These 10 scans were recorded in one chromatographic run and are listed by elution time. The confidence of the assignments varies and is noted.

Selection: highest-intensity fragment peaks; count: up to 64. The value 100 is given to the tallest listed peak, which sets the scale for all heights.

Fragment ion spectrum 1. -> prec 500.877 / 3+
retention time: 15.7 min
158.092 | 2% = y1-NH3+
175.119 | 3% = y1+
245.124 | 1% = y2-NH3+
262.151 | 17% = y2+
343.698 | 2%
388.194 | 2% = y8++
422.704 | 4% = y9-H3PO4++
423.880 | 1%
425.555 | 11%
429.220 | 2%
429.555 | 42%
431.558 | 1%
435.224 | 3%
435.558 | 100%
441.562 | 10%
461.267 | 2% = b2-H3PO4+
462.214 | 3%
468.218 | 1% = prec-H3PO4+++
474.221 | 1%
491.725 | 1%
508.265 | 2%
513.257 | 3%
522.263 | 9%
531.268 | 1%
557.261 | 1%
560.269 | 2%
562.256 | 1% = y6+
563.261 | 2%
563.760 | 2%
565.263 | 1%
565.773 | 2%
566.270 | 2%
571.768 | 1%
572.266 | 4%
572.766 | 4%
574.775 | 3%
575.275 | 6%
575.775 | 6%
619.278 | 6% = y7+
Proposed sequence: (tmtpro)-S(ph)SS(ph)RGGGGESR, probability 0.45 or (tmtpro)-SS(ph)S(ph)RGGGGESR, probability 0.45

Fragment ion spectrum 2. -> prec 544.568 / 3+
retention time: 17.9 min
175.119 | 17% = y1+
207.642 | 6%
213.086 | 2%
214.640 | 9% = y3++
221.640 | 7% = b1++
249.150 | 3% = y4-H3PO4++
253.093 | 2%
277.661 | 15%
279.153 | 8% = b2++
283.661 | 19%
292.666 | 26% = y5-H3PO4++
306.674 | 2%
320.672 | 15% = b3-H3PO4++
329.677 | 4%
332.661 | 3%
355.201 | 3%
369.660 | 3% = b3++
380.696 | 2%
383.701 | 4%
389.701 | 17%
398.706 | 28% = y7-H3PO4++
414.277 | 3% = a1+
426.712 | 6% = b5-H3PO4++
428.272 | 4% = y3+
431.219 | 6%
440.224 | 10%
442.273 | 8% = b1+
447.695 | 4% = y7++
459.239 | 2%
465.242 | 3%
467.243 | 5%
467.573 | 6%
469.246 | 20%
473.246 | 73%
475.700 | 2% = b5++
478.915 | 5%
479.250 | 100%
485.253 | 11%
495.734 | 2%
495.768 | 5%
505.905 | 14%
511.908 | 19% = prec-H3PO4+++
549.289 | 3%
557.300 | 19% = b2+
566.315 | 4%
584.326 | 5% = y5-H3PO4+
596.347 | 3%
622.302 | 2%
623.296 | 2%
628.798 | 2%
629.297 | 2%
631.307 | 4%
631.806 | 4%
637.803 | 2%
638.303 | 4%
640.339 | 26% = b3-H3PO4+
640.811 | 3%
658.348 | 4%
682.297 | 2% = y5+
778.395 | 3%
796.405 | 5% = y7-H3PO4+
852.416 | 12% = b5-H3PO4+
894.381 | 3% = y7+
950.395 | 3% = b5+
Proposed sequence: (tmtpro)-HDT(ph)PDSS(ph)PRR, probability 0.95
Intensity explained: 38%; Order not fixed by the main ion series: P4-D5, S6-S7, P8-R9

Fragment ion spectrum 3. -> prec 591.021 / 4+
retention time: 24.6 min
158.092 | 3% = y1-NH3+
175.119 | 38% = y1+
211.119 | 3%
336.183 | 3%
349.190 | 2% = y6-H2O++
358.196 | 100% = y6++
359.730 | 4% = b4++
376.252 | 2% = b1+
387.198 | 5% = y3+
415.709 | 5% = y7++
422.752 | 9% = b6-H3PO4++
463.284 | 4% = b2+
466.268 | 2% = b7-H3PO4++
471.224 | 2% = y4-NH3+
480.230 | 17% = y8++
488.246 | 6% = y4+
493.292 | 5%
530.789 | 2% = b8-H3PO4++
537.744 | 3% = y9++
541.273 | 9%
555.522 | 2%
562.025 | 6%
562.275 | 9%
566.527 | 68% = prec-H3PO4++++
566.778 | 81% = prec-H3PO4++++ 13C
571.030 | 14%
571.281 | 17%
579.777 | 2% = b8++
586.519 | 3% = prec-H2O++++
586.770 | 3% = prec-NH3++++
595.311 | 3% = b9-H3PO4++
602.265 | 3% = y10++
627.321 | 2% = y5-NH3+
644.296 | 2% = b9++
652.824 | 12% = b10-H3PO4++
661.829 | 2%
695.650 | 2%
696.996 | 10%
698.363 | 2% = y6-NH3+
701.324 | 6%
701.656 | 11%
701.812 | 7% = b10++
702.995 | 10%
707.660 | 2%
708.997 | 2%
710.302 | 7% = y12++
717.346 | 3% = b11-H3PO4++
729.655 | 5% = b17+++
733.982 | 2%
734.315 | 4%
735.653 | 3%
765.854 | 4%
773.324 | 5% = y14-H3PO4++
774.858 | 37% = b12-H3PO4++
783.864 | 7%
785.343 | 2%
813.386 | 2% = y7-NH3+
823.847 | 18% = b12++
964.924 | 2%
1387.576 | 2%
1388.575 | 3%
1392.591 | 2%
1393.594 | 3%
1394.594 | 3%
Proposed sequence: (tmtpro)-ASVRGS(ph)SEEDEDARTPDR, probability 0.98
Intensity explained: 76%; Order not fixed by the main ion series: V3-R4, G5-S6, S7-E8, A13-R14, P16-D17

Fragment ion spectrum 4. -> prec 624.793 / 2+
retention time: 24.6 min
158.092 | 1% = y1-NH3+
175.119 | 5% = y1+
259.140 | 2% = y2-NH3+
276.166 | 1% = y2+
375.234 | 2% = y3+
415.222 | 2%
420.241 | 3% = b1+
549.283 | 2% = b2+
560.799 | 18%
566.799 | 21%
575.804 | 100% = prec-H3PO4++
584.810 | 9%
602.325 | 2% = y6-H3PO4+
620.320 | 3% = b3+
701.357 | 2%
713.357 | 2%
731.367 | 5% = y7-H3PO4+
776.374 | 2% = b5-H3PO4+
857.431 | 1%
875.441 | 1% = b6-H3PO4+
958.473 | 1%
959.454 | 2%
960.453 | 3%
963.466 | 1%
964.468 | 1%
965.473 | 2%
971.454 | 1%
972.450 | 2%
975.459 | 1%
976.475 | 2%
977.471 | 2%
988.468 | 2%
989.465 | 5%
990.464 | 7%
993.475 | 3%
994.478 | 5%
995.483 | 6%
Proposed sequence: (tmtpro)-DEASS(ph)VTR, probability 0.50 or (tmtpro)-DEAS(ph)SVTR, probability 0.50

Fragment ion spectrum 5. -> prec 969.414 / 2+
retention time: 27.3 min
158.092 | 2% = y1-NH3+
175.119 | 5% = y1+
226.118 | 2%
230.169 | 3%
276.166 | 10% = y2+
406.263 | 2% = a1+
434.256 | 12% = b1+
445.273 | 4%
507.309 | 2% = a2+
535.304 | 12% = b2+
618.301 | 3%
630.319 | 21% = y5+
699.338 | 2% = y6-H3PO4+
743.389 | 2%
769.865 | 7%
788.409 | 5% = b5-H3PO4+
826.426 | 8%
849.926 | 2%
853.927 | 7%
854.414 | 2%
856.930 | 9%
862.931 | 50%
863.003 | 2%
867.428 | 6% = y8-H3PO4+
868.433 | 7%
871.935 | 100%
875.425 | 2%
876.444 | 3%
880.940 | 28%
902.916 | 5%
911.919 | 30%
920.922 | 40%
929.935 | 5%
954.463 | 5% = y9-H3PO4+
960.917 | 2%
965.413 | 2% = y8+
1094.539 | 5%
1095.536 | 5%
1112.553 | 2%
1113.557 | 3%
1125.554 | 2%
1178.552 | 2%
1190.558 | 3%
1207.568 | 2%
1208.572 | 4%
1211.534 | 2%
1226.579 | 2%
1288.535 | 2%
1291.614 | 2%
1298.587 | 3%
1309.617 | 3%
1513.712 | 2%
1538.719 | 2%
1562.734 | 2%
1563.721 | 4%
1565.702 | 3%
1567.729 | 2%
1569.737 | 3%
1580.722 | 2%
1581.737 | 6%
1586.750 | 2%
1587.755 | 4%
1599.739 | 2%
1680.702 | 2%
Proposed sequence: (tmtpro)-ETPSS(ph)SPAS(ph)PQETR, probability 0.50 or (tmtpro)-ETPS(ph)SSPAS(ph)PQETR, probability 0.40

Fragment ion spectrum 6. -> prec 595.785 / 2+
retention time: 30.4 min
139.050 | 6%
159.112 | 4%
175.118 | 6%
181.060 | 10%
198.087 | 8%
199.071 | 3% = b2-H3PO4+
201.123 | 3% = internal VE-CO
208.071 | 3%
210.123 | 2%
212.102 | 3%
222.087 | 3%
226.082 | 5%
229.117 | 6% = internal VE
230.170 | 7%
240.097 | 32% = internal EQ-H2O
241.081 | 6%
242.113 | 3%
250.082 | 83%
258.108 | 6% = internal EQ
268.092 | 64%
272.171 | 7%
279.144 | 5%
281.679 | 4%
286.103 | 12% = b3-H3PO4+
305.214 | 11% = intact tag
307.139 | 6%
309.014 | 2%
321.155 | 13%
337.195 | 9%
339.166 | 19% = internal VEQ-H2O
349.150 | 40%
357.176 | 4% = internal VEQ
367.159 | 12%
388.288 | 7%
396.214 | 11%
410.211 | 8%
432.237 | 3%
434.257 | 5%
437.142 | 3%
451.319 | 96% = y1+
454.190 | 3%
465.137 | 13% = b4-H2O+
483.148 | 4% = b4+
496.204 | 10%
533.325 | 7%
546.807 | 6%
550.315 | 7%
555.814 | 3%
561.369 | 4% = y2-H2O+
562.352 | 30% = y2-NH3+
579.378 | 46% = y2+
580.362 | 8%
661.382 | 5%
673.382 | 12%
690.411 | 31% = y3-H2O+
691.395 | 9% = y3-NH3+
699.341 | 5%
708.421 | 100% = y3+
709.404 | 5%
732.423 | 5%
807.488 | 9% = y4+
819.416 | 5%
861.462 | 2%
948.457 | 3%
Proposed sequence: (ac)-SS(ph)SVEQK(tmtpro), probability 0.55 or (ac)-S(ph)SSVEQK(tmtpro), probability 0.35 or (ac)-SSS(ph)VEQK(tmtpro), probability 0.05

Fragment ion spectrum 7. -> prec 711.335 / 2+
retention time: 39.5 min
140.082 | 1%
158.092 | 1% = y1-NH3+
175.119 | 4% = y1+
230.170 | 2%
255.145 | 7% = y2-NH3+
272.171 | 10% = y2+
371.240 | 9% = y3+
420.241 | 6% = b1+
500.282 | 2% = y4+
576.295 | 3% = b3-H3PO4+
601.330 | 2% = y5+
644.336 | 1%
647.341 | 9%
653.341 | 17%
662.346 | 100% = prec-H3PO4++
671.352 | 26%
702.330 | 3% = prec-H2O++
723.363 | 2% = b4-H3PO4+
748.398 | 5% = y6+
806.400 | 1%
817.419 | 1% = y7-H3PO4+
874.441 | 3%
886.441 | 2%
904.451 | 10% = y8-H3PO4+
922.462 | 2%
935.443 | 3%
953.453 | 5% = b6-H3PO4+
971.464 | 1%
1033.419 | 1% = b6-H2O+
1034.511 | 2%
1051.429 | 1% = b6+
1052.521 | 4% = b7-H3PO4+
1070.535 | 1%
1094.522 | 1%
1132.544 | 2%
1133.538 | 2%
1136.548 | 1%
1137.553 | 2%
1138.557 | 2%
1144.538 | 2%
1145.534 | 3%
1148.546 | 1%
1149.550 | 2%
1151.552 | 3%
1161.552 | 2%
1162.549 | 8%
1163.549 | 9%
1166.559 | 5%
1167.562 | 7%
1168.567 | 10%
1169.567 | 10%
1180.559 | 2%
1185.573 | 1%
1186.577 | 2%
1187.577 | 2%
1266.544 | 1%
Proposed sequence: (tmtpro)-DSS(ph)FTEVPR, probability 0.80 or (tmtpro)-DS(ph)SFTEVPR, probability 0.20

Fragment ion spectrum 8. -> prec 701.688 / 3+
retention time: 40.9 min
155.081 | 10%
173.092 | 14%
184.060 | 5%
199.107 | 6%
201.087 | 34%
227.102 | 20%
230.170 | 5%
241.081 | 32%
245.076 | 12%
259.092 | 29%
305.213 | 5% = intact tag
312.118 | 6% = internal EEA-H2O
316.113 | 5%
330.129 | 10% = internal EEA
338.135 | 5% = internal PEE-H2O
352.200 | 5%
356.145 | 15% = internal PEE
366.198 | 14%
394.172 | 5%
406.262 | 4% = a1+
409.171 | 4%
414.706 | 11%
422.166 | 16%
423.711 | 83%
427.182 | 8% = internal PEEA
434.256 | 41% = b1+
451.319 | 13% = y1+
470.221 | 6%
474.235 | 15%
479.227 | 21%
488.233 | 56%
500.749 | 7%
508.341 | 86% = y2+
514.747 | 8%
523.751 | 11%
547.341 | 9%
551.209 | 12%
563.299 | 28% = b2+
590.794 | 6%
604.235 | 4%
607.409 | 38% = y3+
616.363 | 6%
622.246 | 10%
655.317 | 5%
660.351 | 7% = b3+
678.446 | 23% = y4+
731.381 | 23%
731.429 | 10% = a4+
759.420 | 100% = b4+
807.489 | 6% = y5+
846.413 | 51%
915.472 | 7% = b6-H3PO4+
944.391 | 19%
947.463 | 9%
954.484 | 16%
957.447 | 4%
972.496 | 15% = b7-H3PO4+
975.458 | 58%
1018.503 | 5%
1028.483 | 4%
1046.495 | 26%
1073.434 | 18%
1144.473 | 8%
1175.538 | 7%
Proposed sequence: (tmtpro)-EEPVSS(ph)GPEEAVGK(tmtpro), probability 0.55 or (tmtpro)-EEPVS(ph)SGPEEAVGK(tmtpro), probability 0.45

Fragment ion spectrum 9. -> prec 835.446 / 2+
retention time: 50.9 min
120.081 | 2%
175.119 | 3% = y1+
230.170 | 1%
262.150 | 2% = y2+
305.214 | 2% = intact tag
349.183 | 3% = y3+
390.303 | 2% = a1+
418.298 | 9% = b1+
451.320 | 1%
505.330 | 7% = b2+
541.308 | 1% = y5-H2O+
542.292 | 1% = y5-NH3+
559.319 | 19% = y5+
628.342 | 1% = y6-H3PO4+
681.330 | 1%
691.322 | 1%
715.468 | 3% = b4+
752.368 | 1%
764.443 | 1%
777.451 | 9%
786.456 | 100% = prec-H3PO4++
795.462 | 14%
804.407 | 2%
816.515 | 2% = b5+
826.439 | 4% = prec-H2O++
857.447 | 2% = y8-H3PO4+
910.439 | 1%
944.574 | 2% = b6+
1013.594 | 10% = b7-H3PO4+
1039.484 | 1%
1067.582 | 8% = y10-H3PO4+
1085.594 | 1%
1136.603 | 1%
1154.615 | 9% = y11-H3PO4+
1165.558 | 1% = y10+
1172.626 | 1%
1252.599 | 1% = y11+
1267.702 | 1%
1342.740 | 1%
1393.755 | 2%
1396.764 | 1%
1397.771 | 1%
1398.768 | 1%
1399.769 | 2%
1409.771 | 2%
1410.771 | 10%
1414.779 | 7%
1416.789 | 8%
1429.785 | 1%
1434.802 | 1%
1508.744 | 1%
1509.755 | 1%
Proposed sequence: (tmtpro)-LSPLTQS(ph)PLSSR, probability 0.99
Intensity explained: 70%; Order not fixed by the main ion series: P3-L4, P8-L9

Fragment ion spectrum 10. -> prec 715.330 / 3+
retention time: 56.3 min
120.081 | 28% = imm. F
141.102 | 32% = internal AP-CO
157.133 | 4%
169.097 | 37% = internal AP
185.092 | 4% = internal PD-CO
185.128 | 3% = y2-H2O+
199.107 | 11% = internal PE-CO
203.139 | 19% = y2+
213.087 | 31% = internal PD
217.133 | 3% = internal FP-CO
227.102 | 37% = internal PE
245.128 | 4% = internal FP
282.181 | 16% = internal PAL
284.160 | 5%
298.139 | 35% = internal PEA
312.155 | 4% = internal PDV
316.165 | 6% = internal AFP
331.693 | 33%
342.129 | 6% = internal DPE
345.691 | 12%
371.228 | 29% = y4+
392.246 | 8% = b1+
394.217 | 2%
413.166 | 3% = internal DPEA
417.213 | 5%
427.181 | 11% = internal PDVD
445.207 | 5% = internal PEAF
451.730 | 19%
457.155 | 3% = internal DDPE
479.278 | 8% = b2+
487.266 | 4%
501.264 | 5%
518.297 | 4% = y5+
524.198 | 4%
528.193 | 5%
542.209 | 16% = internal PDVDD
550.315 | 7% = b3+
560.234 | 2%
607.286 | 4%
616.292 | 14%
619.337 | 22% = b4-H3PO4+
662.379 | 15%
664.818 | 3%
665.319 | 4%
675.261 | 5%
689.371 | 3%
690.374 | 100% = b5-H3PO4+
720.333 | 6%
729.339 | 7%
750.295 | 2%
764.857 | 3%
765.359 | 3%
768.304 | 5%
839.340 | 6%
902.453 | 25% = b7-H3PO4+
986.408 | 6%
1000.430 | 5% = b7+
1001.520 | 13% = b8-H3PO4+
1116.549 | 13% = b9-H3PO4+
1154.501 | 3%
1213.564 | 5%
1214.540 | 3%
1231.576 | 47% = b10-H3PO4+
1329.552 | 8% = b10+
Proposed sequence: (tmtpro)-SSAS(ph)APDVDDPEAFPALA, probability 0.99
Intensity explained: 75%; Order not fixed by the main ion series: S4-D7, V8-D10, P11-A13, P15-A16, L17-A18

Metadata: The origin of the sample is Homo sapiens. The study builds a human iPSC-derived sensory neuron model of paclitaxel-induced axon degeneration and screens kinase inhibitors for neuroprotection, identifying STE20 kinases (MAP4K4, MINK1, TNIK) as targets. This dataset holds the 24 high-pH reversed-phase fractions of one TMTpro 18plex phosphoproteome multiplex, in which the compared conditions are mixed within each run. The sample: run type: fraction series; extract: Fe-NTA phosphopeptide enrichment; fraction: 17. Enzymatic digestion was performed using trypsin. Recorded with HCD fragmentation (instrument: Orbitrap Ascend).